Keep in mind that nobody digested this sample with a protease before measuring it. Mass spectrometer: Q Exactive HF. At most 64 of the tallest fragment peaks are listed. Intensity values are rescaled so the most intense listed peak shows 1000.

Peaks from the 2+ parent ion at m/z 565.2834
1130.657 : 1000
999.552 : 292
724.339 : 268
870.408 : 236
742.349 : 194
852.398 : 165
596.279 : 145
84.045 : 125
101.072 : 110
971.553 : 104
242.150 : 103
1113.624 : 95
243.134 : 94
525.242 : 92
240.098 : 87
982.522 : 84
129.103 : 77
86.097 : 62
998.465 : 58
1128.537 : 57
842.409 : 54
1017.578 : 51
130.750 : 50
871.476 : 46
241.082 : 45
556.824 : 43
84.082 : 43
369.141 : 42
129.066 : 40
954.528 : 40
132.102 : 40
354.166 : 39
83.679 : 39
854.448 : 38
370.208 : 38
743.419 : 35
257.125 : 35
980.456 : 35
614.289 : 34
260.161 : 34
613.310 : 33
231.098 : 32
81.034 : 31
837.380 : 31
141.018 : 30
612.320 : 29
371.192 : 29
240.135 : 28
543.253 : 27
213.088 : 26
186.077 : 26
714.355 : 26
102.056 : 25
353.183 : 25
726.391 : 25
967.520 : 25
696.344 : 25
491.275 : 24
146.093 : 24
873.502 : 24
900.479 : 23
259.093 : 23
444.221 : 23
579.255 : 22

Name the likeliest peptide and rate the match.
EEQRAQQQL
Probability: 99%

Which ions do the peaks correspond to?
imm E-H2O (84.045), imm L/I (86.097), imm Q (101.072), a1 (102.056), y1 (132.102), a2 (231.098), b2-H2O (241.082), y2-H2O (242.150), y2-NH3 (243.134), b2 (259.093), y2 (260.161), b3-H2O (369.141), y3-H2O (370.208), y3-NH3 (371.192), b4-H2O (525.242), b4 (543.253), b5-H2O (596.279), b5 (614.289), a6 (714.355), b6-H2O (724.339), y6-NH3 (726.391), b6 (742.349), y6 (743.419), a7 (842.409), b7-H2O (852.398), y7-NH3 (854.448), b7 (870.408), y7 (871.476), b8-H2O (980.456), b8 (998.465)

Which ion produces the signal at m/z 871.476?
m/z 871.476 is y7: the last 7 residues (QRAQQQL), charge 1+.